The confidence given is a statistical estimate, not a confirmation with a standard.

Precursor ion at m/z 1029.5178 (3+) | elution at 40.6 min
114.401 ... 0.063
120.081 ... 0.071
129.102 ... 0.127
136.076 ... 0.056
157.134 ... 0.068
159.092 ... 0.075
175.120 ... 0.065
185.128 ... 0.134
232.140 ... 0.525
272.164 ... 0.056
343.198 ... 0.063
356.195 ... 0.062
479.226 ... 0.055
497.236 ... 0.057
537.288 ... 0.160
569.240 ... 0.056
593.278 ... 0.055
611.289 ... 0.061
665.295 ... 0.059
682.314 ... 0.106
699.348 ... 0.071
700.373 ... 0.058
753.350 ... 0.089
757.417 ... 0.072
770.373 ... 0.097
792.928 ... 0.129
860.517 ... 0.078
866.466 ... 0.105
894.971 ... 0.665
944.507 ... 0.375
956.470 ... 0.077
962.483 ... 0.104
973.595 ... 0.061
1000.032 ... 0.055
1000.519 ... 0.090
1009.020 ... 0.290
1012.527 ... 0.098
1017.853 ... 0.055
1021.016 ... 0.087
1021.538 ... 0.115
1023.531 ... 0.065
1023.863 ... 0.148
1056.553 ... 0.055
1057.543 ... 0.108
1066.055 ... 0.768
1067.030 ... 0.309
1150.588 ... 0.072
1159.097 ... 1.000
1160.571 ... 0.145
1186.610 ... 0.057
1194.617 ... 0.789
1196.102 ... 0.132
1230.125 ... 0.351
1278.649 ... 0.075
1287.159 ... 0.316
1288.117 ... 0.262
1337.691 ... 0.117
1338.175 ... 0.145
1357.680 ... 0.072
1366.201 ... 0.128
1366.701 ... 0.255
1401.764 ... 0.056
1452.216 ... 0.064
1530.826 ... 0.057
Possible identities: {"LAGNGTNAAWNEVGFANAAAIGSARLELDGR": 0.99}
Modifications: none; Cleavages seen: 18 of 30; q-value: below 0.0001; Protein's organism: Akkermansia muciniphila; Order taken from the database: L1-A2, G3-N4, A18-I21, G22-D29
Annotation:
114.401 ... 0.063 <?>
120.081 ... 0.071 <imm. F>
129.102 ... 0.127 <?>
136.076 ... 0.056 <?>
157.134 ... 0.068 <a2>
159.092 ... 0.075 <imm. W>
175.120 ... 0.065 <y1>
185.128 ... 0.134 <b2>
232.140 ... 0.525 <y2>
272.164 ... 0.056 <?>
343.198 ... 0.063 <?>
356.195 ... 0.062 <b4>
479.226 ... 0.055 <?>
497.236 ... 0.057 <b6-NH3>
537.288 ... 0.160 <y10 2+>
569.240 ... 0.056 <?>
593.278 ... 0.055 <?>
611.289 ... 0.061 <b7-NH3>
665.295 ... 0.059 <?>
682.314 ... 0.106 <b8-NH3>
699.348 ... 0.071 <b8>
700.373 ... 0.058 <y14 2+>
753.350 ... 0.089 <b9-NH3>
757.417 ... 0.072 <y15 2+>
770.373 ... 0.097 <b9>
792.928 ... 0.129 <y16 2+>
860.517 ... 0.078 <?>
866.466 ... 0.105 <y17 2+>
894.971 ... 0.665 <y18 2+>
944.507 ... 0.375 <y19 2+>
956.470 ... 0.077 <b10>
962.483 ... 0.104 <?>
973.595 ... 0.061 <?>
1000.032 ... 0.055 <y20-H2O 2+>
1000.519 ... 0.090 <y20-NH3 2+>
1009.020 ... 0.290 <y20 2+>
1012.527 ... 0.098 <?>
1017.853 ... 0.055 <?>
1021.016 ... 0.087 <?>
1021.538 ... 0.115 <?>
1023.531 ... 0.065 <precursor-H2O 3+>
1023.863 ... 0.148 <precursor-NH3 3+>
1056.553 ... 0.055 <y10-NH3>
1057.543 ... 0.108 <y21-NH3 2+>
1066.055 ... 0.768 <y21 2+>
1067.030 ... 0.309 <?>
1150.588 ... 0.072 <y22-NH3 2+>
1159.097 ... 1.000 <y22 2+>
1160.571 ... 0.145 <?>
1186.610 ... 0.057 <?>
1194.617 ... 0.789 <y23 2+>
1196.102 ... 0.132 <?>
1230.125 ... 0.351 <y24 2+>
1278.649 ... 0.075 <y25-NH3 2+>
1287.159 ... 0.316 <y25 2+>
1288.117 ... 0.262 <?>
1337.691 ... 0.117 <y26 2+>
1338.175 ... 0.145 <?>
1357.680 ... 0.072 <y27-NH3 2+>
1366.201 ... 0.128 <y27 2+>
1366.701 ... 0.255 <y27 2+ 13C>
1401.764 ... 0.056 <?>
1452.216 ... 0.064 <?>
1530.826 ... 0.057 <?>

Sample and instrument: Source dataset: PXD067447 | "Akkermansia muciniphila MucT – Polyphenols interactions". This one is from Akkermansia muciniphila ATCC BAA-835. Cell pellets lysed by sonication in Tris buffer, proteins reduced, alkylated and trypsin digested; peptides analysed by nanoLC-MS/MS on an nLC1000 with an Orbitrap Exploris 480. The sample: strain: MucT (ATCC BAA-835); material: cells; medium: basal medium; treatment: vehicle control; time: 21 h. Enzyme: trypsin. Mass spectrometer Orbitrap Exploris 480, fragmentation HCD.